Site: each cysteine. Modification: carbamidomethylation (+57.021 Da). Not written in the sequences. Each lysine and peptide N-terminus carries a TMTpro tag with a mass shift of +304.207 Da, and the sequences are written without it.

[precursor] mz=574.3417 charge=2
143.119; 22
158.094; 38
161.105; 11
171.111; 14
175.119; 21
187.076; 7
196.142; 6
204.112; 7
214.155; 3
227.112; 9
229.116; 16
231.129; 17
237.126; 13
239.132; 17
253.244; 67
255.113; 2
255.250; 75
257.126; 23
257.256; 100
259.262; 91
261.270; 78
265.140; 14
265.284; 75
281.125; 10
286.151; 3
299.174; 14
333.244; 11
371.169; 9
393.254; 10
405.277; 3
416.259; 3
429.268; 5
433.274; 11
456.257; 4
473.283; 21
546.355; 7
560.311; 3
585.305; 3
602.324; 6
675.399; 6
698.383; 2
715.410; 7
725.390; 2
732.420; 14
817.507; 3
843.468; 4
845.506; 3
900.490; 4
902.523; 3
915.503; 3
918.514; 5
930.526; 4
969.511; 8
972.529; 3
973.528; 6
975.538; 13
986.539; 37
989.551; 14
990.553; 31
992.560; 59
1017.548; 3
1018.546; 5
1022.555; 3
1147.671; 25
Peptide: QIEGLGAR
Probability correct: 0.90
PTMs: only the fixed ones
Formula: C43[13C]7H87N13[15N]2O15
Calculated monoisotopic mass: 1146.6682 Da
Precursor error: +0.6 ppm
Explained intensity: 16%
Precursor neutral mass: 1146.669 Da
Assigned peaks: y1-NH3 (158.094), y1 (175.119), y3-NH3 (286.151), a1 (405.277), y4 (416.259), b1 (433.274), y5-NH3 (456.257), y5 (473.283), b2 (546.355), y6-NH3 (585.305), y6 (602.324), b3 (675.399), y7-NH3 (698.383), y7 (715.410), b4 (732.420), a5 (817.507), b5 (845.506), b6 (902.523), parent (1147.671)

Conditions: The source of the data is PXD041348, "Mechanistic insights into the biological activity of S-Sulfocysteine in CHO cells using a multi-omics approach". The sample is from Cricetulus griseus. Sample details: run type: fraction series; strain: CHO-K1 GS; material: cells; extract: tryptic peptides, high pH reversed-phase fraction; fraction: fraction 2. For digestion, trypsin was used. Mass spectrometer used: timsTOF Pro.